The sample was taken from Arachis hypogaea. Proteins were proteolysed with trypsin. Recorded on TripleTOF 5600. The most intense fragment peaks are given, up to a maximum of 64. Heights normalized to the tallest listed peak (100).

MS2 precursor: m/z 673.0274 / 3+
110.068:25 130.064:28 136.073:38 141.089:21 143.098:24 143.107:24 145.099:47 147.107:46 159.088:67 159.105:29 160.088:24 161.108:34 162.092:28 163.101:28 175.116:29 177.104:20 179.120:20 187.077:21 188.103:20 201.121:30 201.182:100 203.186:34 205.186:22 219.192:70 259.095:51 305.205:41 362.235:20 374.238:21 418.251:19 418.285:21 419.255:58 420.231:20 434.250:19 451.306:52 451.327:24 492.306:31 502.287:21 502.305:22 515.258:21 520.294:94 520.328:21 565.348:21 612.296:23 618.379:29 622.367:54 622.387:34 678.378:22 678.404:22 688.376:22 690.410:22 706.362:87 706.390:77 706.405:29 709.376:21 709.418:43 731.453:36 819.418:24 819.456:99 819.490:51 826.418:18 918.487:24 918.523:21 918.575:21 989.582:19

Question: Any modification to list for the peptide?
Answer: Yes. Modification list: an iTRAQ 8-plex tag on the N-terminus and an iTRAQ 8-plex tag on K13.

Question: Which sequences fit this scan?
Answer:
- (+304.21)-NTWIVADGFSGNK(+304.21), 99%

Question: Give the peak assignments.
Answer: b(1)+ (419.255), y(5)-NH3++ (420.231), y(1)+ (451.327), a(2)+ (492.306), b(2)-H2O+ (502.287), b(2)+ (520.294), y(3)+ (622.387), a(3)+ (678.378), b(3)-H2O+ (688.376), b(3)+ (706.390), y(4)+ (709.418), b(4)+ (819.456), b(5)+ (918.523), b(6)+ (989.582)